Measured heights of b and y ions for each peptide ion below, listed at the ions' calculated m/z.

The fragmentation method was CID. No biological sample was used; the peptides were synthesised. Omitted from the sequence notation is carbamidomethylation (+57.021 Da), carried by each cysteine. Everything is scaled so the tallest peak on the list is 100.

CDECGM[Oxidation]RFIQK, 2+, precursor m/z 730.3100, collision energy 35
275.171 12 y(2)
276.065 14 b(2)
388.255 5 y(3)
405.107 12 b(3)
419.734 3 y(6)(2+)
463.152 7 b(7)(2+)
528.260 58 y(8)(2+)
535.324 15 y(4)
536.686 10 b(8)(2+)
565.138 10 b(4)
593.228 100 b(9)(2+)
622.160 8 b(5)
650.295 8 y(10)(2+)
657.257 39 b(10)(2+)
691.425 19 y(5)
838.460 3 y(6)
895.482 14 y(7)
925.296 8 b(7)
1055.512 14 y(8)
1072.365 10 b(8)
1184.555 10 y(9)
1185.449 49 b(9)
1313.507 19 b(10)

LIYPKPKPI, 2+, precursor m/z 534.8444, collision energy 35
227.175 18 b(2)
229.155 11 y(2)
291.702 2 y(5)(2+)
340.229 3 y(6)(2+)
356.723 2 b(6)(2+)
390.239 8 b(3)
420.771 1 b(7)(2+)
421.760 100 y(7)(2+)
454.302 7 y(4)
469.297 11 b(8)(2+)
478.302 22 y(8)(2+)
582.397 3 y(5)
615.386 1 b(5)
679.450 58 y(6)
840.534 18 b(7)
842.513 40 y(7)
937.587 1 b(8)
955.598 1 y(8)

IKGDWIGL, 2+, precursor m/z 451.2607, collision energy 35
132.102 5 y(1)
189.123 48 y(2)
242.186 18 b(2)
302.207 10 y(3)
357.203 2 b(6)(2+)
385.713 9 b(7)(2+)
394.719 1 y(7)(2+)
414.235 12 b(4)
488.287 9 y(4)
600.314 14 b(5)
660.335 26 y(6)
713.398 100 b(6)
770.420 35 b(7)
788.430 9 y(7)

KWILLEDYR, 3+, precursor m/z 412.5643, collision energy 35
175.119 11 y(1)
227.108 6 y(3)(2+)
271.178 5 b(4)(2+)
291.630 25 y(4)(2+)
315.182 1 b(2)
327.721 33 b(5)(2+)
338.182 13 y(2)
348.172 25 y(5)(2+)
392.242 30 b(6)(2+)
404.714 4 y(6)(2+)
428.266 15 b(3)
449.755 7 b(7)(2+)
453.209 60 y(3)
461.256 2 y(7)(2+)
531.287 4 b(8)(2+)
541.350 100 b(4)
554.295 4 y(8)(2+)
582.252 89 y(4)
654.434 36 b(5)
695.336 8 y(5)
783.476 2 b(6)

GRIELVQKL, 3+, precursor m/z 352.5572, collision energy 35
132.102 6 y(1)
194.631 4 y(3)(2+)
214.130 4 b(2)
228.632 7 b(4)(2+)
244.166 26 y(4)(2+)
260.197 5 y(2)
285.174 40 b(5)(2+)
300.708 18 y(5)(2+)
327.214 3 b(3)
334.708 82 b(6)(2+)
388.255 100 y(3)
398.737 5 b(7)(2+)
456.257 22 b(4)
462.785 19 b(8)(2+)
487.324 44 y(4)
569.341 35 b(5)
600.408 7 y(5)
668.409 3 b(6)

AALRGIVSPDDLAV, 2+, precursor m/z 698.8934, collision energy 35
412.267 2 b(4)
548.293 16 b(11)(2+)
582.372 12 b(6)
604.835 49 b(12)(2+)
627.856 3 y(12)(2+)
629.314 16 y(6)
640.354 100 b(13)(2+)
663.375 1 y(13)(2+)
681.441 46 b(7)
716.346 25 y(7)
768.473 20 b(8)
815.415 4 y(8)
980.552 2 b(10)
985.520 1 y(10)
1095.579 5 b(11)
1208.663 6 b(12)